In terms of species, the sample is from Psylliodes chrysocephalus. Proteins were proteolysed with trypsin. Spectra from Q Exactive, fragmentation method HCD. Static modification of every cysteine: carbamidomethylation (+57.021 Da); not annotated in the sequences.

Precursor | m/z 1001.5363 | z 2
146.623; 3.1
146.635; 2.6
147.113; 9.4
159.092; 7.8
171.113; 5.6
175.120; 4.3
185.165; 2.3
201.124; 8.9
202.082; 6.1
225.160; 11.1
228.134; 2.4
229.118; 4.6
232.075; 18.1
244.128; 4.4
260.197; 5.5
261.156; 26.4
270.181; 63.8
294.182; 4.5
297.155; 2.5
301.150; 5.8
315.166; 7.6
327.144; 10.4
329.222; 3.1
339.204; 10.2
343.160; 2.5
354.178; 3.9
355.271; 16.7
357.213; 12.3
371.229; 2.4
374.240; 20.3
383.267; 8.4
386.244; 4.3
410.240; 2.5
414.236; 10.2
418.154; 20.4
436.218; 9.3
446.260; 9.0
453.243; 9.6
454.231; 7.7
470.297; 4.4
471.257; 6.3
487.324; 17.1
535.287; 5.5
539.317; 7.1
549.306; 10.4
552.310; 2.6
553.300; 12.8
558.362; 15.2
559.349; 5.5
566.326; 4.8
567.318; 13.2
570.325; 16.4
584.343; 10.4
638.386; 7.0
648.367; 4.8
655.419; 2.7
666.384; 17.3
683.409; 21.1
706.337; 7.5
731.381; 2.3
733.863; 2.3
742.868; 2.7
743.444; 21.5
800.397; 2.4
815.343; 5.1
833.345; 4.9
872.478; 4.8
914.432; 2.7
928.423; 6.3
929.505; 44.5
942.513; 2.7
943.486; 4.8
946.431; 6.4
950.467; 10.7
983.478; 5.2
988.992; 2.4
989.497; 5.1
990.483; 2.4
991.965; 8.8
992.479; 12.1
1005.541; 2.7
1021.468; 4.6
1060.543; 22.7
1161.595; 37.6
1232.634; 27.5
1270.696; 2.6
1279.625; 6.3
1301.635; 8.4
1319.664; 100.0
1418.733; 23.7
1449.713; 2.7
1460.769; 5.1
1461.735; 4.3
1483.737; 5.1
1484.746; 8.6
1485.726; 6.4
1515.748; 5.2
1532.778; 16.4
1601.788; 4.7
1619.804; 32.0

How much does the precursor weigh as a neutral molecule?
The m/z less the proton mass (1.00728), all multiplied by 2, is 2001.058 Da.

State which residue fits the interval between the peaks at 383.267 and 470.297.
The spacing comes out at 87.030. That corresponds to serine (S), residue mass 87.032.

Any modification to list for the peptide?
The answer is no.

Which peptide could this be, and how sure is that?
#1 LGVISNVSATMGEGQALLNK: 99%

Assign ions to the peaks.
147.113 -> y1, 171.113 -> b2, 201.124 -> int. IS, 202.082 -> int. SN, 228.134 -> int. LN, 244.128 -> y2-NH3, 261.156 -> y2, 270.181 -> b3, 297.155 -> int. ISN-H2O, 301.150 -> int. SNV, 315.166 -> int. ISN, 355.271 -> a4, 357.213 -> y3-NH3, 374.240 -> y3, 383.267 -> b4, 414.236 -> int. VISN, 470.297 -> b5, 487.324 -> y4, 558.362 -> y5, 566.326 -> b6-H2O, 567.318 -> b6-NH3, 584.343 -> b6, 655.419 -> a7, 666.384 -> b7-NH3, 683.409 -> b7, 743.444 -> y7, 872.478 -> y8, 929.505 -> y9, 1060.543 -> y10, 1161.595 -> y11, 1232.634 -> y12, 1319.664 -> y13, 1418.733 -> y14, 1515.748 -> b16, 1532.778 -> y15, 1601.788 -> y16-H2O, 1619.804 -> y16

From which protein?
KASH domain-containing protein (PSYICH_LOCUS12718, A0A9P0D983), residues 4517 to 4536.